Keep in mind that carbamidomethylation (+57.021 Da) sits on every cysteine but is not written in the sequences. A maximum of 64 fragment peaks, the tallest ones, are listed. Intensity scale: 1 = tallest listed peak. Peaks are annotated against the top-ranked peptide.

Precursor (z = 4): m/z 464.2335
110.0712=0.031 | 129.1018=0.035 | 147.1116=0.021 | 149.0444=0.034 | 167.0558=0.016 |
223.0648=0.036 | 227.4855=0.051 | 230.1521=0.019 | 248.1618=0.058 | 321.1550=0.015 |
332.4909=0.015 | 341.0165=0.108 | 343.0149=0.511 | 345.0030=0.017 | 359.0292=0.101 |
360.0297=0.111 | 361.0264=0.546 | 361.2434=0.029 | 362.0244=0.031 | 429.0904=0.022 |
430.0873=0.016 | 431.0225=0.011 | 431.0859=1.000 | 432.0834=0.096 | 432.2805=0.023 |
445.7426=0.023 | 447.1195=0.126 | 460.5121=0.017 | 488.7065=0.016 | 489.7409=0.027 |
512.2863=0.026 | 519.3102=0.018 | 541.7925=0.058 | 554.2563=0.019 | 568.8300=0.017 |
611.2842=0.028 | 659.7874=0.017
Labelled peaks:
- 147.1116: y1 +K
- 248.1618: y2 +T
- 361.2434: y3 +I
- 432.2805: y4 +A
- 519.3102: y5 +S
- 489.7409: b8(2+)
- 554.2563: b9(2+) +E
- 611.2842: b10(2+) +N
- 129.1018: y1-H2O
- 230.1521: y2-H2O
- 659.7874: b11-NH3(2+)
- 110.0712: immonium H
Likeliest peptide: KRPEQHSDENNSAITK, probability 90%
PTMs: none
Elemental formula: C75H124N26O29
Calculated monoisotopic mass: 1852.9028 Da
Precursor error: +1.2 ppm
Explained intensity: 10%
Source protein: CCAAT/enhancer-binding protein zeta (CEBPZ, F1MHM7)
Measured neutral mass: 1852.905 Da

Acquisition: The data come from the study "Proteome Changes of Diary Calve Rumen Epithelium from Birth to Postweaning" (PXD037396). organism=Bos taurus. Sample conditions: strain: Holstein; material: rumen epithelium. Cleaved with trypsin. Setup: Q Exactive HF, HCD.